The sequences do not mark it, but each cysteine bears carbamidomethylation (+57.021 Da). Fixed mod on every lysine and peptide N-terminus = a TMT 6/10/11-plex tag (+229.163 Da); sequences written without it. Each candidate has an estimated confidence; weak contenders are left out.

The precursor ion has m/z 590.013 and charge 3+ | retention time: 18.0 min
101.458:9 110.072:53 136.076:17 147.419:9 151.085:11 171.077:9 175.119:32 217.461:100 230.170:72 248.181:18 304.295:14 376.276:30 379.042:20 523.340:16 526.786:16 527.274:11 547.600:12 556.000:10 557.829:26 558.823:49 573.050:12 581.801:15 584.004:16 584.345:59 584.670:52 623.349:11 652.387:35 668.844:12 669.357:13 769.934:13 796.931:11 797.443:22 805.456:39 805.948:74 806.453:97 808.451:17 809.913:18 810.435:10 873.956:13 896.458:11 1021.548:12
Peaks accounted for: whole tag 230.170 | y1 376.276 | y2 523.340 | y6++ 526.786 | b5++ 558.823 | precursor-H2O+++ 584.004 | precursor-NH3+++ 584.345 | b6++ 623.349 | y3 652.387 | y5 896.458
Match: KEREDEFK
Conf.: high
Cleavages seen: 5 of 7 | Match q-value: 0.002 | Precursor neutral mass: 1767.017 Da | Residues whose order the peaks leave open: K1-E2, E4-D5

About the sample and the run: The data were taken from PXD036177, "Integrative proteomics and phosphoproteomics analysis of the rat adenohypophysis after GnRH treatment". The sample was taken from Rattus norvegicus. Proteins were cut into peptides with trypsin. Instrument: Q Exactive HF (fragmentation by HCD).